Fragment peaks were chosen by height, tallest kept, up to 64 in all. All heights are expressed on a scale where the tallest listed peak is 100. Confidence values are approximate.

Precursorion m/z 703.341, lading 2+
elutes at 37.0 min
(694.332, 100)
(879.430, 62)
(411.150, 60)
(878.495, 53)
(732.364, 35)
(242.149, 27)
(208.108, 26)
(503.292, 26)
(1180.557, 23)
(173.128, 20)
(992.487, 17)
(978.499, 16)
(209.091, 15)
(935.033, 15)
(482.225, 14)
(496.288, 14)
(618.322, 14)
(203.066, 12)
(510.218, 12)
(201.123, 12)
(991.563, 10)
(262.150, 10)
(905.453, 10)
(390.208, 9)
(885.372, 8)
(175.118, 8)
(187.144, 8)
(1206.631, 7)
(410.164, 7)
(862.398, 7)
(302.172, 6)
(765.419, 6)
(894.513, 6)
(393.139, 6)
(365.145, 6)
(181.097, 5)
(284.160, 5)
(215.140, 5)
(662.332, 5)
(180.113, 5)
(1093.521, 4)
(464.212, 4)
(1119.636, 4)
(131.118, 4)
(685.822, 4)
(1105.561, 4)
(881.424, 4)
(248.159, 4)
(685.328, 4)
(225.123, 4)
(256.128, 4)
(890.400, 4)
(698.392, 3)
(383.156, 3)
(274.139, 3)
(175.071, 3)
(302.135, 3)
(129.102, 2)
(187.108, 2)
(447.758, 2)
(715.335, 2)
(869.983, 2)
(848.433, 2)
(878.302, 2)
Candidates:
#1 QPSDVFNDLQSR 99%
Modified residues: none; Intensity explained: 62%; Backbone bonds with an ion: 10 of 11; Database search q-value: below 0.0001; Order not fixed by the main ion series: Q1-P2
Assignments: [(175.118, "y1"), (262.150, "y2"), (390.208, "y3"), (503.292, "y4"), (618.322, "y5"), (732.364, "y6"), (879.430, "y7"), (978.499, "y8"), (1093.521, "y9"), (1180.557, "y10"), (715.335, "y6-NH3"), (862.398, "y7-NH3"), (208.108, "b2-H2O"), (209.091, "b2-NH3"), (410.164, "b4-H2O"), (411.150, "b4-NH3"), (510.218, "b5-NH3"), (885.372, "b8-H2O"), (694.332, "prec-H2O++"), (175.071, "int. SD-CO"), (203.066, "int. SD"), (242.149, "int. LQ"), (302.135, "int. SDV")]

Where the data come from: Sample source (organism): Burkholderia sp. H5.7(2011). Sample conditions: strain: SRS-46; genome: SAMN08567954; material: cells; treatment: uranyl nitrate; dose: 1000 µM uranium; time: 1 day; medium: 4 M medium with 0.04% yeast extract. Digestion was done with trypsin. MS instrument: Q Exactive.